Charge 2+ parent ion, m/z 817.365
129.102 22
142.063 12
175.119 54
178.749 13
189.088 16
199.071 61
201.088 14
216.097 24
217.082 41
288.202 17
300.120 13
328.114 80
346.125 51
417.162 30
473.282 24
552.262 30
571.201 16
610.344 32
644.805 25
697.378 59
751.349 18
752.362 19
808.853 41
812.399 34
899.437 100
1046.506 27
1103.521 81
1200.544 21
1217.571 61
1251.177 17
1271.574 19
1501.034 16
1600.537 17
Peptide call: DTEANGFSDSHNALR (confident, 99%)
Mods: none
Monoisotopic mass: 1632.7128 Da
Matched intensity: 86%
Backbone bonds with an ion: 12 of 14
Source protein: Nuclear pore membrane glycoprotein 210 (Nup210, Q9QY81)
Species: Mus musculus
Neutral mass: 1632.715 Da
Residues the ladder does not order: D1-T2, N12-A13
Ions assigned: 175.119 y1; 189.088 a2; 199.071 b2-H2O; 201.088 int. EA; 217.082 b2; 288.202 y2; 328.114 b3-H2O; 346.125 b3; 417.162 b4; 473.282 y4; 552.262 y10++; 571.201 b6-NH3; 610.344 y5; 644.805 y12++; 697.378 y6; 751.349 y14-NH3++; 808.853 precursor-NH3++; 812.399 y7; 899.437 y8; 1046.506 y9; 1103.521 y10; 1200.544 y11-NH3; 1217.571 y11; 1271.574 y12-NH3

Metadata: This one is from Mus musculus. The study asks how L-2-hydroxyglutarate made by the testis-specific lactate dehydrogenase C affects centromeres and heterochromatin during male meiosis. This dataset compares whole-cell proteomes of FACS-sorted leptotene/zygotene cells with pachytene/diplotene/diakinesis germ cells from reporter mouse testes, with five to six replicates per stage. The sample was digested using trypsin. Fragmentation by HCD; spectra measured on Q Exactive Plus.